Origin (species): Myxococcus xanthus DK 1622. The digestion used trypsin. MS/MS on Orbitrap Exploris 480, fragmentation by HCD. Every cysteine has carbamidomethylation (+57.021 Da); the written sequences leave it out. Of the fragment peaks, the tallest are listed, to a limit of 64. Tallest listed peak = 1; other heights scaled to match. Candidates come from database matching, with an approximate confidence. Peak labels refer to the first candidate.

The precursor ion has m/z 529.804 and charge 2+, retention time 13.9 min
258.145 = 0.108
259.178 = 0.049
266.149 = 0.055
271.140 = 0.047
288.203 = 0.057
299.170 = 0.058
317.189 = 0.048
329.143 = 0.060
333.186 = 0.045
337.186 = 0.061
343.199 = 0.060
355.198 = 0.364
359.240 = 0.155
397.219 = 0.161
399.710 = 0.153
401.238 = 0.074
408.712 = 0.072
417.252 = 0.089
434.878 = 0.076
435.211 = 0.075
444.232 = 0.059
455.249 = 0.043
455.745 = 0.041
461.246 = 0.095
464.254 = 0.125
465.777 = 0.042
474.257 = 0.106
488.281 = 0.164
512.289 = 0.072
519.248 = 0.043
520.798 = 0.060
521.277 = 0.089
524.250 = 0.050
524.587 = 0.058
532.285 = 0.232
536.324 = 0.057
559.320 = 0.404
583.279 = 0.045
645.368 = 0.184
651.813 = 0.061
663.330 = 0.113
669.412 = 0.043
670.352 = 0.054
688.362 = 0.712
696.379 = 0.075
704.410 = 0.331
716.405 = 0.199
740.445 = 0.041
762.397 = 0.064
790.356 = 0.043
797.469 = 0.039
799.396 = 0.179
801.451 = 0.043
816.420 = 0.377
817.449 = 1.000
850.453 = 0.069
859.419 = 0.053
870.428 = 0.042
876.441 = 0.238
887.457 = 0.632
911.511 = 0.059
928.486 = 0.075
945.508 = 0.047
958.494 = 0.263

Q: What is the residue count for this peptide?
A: 10 residues.

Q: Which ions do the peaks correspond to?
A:
y3 333.186
y4 461.246
y5 532.285
y6 645.368
y7 716.405
y8 817.449
y9 945.508
b3 343.199
y9-17 928.486
y9-18(2+) 464.254
p-18(2+) 520.798

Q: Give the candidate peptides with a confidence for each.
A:
1. IQTALAQTGR, 90%
Probable second peptide in the scan: VAAQEAEALR, charge 2, m/z 529.29; its peaks: y2 288.203, y3 359.240, y4 488.281, y5 559.320, y6 688.362, y7 816.420, y8 887.457, y9 958.494